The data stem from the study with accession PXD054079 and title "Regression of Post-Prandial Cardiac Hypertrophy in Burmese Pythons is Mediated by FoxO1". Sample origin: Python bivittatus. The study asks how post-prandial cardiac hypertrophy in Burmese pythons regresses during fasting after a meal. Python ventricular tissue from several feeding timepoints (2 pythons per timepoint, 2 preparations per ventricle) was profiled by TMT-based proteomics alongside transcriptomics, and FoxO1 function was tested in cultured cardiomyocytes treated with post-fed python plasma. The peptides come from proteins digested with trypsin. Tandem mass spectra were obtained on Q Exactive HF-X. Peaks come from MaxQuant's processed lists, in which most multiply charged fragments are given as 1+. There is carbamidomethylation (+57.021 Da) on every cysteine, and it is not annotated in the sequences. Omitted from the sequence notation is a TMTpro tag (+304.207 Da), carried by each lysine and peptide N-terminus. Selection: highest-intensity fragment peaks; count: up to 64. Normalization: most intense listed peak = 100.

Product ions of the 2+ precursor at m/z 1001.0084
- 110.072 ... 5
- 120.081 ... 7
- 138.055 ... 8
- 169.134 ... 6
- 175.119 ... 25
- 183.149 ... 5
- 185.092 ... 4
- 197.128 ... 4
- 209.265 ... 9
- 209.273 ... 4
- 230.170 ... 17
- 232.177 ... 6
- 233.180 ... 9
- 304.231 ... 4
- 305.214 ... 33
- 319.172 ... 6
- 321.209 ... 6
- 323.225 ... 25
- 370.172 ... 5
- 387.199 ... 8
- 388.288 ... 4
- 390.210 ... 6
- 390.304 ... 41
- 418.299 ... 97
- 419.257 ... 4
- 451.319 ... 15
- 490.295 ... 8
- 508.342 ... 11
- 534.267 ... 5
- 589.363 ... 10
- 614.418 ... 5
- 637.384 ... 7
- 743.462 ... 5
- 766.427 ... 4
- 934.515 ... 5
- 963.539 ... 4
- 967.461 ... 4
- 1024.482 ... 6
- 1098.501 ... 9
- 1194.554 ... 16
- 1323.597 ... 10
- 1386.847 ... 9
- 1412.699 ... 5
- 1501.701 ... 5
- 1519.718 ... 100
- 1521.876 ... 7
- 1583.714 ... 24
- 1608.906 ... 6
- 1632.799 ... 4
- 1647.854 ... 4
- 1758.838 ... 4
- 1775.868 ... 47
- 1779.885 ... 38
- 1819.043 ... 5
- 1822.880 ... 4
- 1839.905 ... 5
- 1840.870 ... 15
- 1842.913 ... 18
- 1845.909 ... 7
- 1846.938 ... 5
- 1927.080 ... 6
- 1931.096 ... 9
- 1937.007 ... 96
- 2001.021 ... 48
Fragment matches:
120.081 F immonium
175.119 y1+
305.214 intact tag
370.172 y3-NH3+
387.199 y3+
390.304 a1+
418.299 b1+
534.267 y4+
614.418 b3+
743.462 b4+
967.461 y8+
1194.554 y11-CH4SO+
1323.597 y12-CH4SO+
1519.718 y14-CH4SO+
1583.714 y14+
Sequence: LPVEGSM(ox)SQAFFPDR
Posterior probability: 99%
Molecular formula: C83[13C]7H138N20[15N]2O27S | Explained intensity: 41% | Bonds covered: 7 of 14 | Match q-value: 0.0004 | Residues whose order the peaks leave open: P2-V3, G5-M7, S8-F11, P13-D14